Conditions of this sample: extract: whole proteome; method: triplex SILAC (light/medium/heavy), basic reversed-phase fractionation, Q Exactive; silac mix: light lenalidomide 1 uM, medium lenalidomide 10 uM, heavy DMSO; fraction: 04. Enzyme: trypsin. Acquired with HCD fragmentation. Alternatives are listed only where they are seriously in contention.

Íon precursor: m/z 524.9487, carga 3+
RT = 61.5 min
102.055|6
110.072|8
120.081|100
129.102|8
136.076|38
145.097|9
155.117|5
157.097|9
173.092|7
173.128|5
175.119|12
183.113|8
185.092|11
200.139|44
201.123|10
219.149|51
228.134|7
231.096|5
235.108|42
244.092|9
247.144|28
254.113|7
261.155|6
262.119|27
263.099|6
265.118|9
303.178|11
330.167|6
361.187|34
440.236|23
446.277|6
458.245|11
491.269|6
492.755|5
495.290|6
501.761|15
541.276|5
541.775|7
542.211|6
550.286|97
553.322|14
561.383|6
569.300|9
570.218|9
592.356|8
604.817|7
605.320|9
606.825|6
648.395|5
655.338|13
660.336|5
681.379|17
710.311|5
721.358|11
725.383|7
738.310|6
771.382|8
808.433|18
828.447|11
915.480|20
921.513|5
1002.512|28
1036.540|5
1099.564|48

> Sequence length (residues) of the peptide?
Residue count: 13.

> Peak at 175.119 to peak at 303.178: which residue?
Gap 128.059: glutamine (Q), residue mass 128.059.

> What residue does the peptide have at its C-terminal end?
The residue is arginine (R).

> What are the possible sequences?
VFNIPSSFQIHQR
Assignment confidence: 99%

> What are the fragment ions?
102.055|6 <none>
110.072|8 <Imm-H>
120.081|100 <Imm-F>
129.102|8 <none>
136.076|38 <none>
145.097|9 <none>
155.117|5 <none>
157.097|9 <internal PS-CO>
173.092|7 <none>
173.128|5 <none>
175.119|12 <y1+>
183.113|8 <none>
185.092|11 <internal PS>
200.139|44 <internal NI-CO>
201.123|10 <none>
219.149|51 <a2+>
228.134|7 <internal NI>
231.096|5 <none>
235.108|42 <internal SF>
244.092|9 <none>
247.144|28 <b2+>
254.113|7 <none>
261.155|6 <none>
262.119|27 <internal FN>
263.099|6 <none>
265.118|9 <none>
303.178|11 <y2+>
330.167|6 <none>
361.187|34 <b3+>
440.236|23 <y3+>
446.277|6 <none>
458.245|11 <y7++>
491.269|6 <none>
492.755|5 <y8-H2O++>
495.290|6 <none>
501.761|15 <y8++>
541.276|5 <y9-H2O++>
541.775|7 <y9-NH3++>
542.211|6 <none>
550.286|97 <y9++>
553.322|14 <y4+>
561.383|6 <none>
569.300|9 <none>
570.218|9 <none>
592.356|8 <none>
604.817|7 <none>
605.320|9 <none>
606.825|6 <y10++>
648.395|5 <none>
655.338|13 <y11-NH3++>
660.336|5 <internal PSSFQI>
681.379|17 <y5+>
710.311|5 <none>
721.358|11 <none>
725.383|7 <none>
738.310|6 <none>
771.382|8 <none>
808.433|18 <none>
828.447|11 <y6+>
915.480|20 <y7+>
921.513|5 <none>
1002.512|28 <y8+>
1036.540|5 <none>
1099.564|48 <y9+>

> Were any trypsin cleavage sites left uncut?
None.